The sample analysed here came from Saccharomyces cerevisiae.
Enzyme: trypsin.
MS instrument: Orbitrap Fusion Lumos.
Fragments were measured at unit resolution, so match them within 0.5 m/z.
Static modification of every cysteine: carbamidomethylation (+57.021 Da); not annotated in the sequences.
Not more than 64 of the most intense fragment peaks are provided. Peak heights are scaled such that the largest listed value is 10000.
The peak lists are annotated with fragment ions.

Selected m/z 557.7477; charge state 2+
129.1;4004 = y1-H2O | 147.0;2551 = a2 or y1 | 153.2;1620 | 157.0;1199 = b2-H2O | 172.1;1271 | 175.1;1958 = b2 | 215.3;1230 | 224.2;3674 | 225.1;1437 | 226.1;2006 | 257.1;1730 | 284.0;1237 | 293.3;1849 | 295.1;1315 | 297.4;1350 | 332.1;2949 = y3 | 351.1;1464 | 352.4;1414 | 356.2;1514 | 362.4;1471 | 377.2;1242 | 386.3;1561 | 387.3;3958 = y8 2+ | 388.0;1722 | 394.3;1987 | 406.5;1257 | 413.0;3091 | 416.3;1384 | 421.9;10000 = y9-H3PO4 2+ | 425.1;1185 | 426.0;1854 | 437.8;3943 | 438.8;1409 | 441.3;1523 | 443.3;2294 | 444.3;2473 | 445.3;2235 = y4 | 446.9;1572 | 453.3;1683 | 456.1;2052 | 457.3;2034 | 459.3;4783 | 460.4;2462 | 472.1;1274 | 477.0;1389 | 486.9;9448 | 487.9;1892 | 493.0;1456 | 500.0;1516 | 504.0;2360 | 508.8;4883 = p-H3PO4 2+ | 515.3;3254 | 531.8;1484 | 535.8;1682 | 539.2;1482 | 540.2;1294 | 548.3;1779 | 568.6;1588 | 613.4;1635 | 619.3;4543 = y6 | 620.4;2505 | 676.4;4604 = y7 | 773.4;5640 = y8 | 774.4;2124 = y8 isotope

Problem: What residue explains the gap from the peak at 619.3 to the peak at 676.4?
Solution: Here the gap is 57.1, a match for glycine (G) with its residue mass of 57.0.

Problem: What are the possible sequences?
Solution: SSS[Phospho]PGSSLGQK
Estimated confidence: 0.90

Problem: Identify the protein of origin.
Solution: Transcription factor tau 91 kDa subunit (TFC6, Q06339), residues 143 to 153.

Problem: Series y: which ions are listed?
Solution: y3, y4, y6, y7 and y8.

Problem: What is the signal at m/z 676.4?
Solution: The identity of the m/z 676.4 peak is y7: the last 7 residues (GSSLGQK), charge 1+.